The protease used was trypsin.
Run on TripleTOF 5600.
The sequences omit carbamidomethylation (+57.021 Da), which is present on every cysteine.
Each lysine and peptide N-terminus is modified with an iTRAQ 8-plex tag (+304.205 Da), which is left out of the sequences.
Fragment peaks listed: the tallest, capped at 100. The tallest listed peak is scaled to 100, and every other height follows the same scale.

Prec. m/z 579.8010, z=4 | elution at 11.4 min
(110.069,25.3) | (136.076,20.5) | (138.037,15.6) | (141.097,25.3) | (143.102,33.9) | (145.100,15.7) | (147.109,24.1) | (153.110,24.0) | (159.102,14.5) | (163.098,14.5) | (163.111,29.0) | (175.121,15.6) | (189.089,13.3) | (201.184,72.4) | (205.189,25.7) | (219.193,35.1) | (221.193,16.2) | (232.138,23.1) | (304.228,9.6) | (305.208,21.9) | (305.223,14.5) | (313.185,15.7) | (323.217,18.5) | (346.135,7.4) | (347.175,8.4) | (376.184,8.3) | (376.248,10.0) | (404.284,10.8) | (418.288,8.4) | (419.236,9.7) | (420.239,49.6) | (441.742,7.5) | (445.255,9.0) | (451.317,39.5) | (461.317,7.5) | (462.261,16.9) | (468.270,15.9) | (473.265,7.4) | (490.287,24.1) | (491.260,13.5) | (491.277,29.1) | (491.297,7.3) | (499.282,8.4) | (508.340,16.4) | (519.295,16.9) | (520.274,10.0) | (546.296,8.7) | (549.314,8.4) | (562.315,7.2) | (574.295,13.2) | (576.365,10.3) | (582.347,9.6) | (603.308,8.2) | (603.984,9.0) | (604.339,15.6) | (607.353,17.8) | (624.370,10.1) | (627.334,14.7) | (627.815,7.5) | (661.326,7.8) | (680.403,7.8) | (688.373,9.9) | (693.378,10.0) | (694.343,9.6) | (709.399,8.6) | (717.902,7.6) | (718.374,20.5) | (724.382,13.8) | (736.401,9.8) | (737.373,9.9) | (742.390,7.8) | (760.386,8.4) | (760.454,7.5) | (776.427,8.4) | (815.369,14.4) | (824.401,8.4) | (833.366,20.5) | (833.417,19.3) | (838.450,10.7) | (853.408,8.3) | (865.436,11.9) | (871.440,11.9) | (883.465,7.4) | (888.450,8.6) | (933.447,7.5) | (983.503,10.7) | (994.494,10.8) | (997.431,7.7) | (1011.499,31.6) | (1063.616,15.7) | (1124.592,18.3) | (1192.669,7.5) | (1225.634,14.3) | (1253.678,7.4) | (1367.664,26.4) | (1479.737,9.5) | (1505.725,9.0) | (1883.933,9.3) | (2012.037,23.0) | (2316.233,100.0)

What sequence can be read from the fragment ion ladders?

The precursor at m/z 579.8010, charge 4+, has a neutral mass of 2315.175 Da.

y series, C-terminal residue first, counted from water plus a proton (19.018):
y1 451.317: +432.299 = K(+304.21)
y2 508.340: +57.023 = G
y(n) 1063.616: +555.276 = a gap, left open
y(n) 1192.669: +129.053 = E
The whole peptide (MH+) lies 1123.51 above the last y ion, matching a gap, left open

Starting from a proton (1.007), the b series reads from the N-terminus:
b1 468.270: +467.263 = Y with the terminal +304.21
b2 624.370: +156.100 = R
b(n) 1011.499: +387.129 = a gap, left open
b(n) 1124.592: +113.093 = L/I
b(n) 1367.664: +243.072 = possibly D + Q, or E + N (order not shown)

b 1367.664 plus y 1063.616 differs from the neutral mass plus two protons by 114.09 = N
b 1367.664 plus y 508.340 differs from the neutral mass plus two protons by 441.19 = a gap, left open

From these steps alone: YR[387.129]LEN[441.19]GK. Each L may be isoleucine.

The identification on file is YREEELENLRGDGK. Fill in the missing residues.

Gap 387.129 -> EEE (387.128)
Gap 441.19 -> LRGD (441.234)
Total: 2315.233 Da calculated, 2315.175 Da from the precursor.

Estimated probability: 99%
Peak annotations: 2316.233: parent, 451.317: y1, 1011.499: b5, 1367.664: b8, 136.076: imm. Y, 1124.592: b6, 607.353: b2-NH3, 508.340: y2, 468.270: b1, 1063.616: y7, 865.436: b4-NH3, 994.494: b5-NH3, 838.450: b11-H2O^2+, 624.370: b2, 736.401: b3-NH3, 546.296: b10^3+, 717.902: y10^2+, 441.742: b4^2+, 1192.669: y8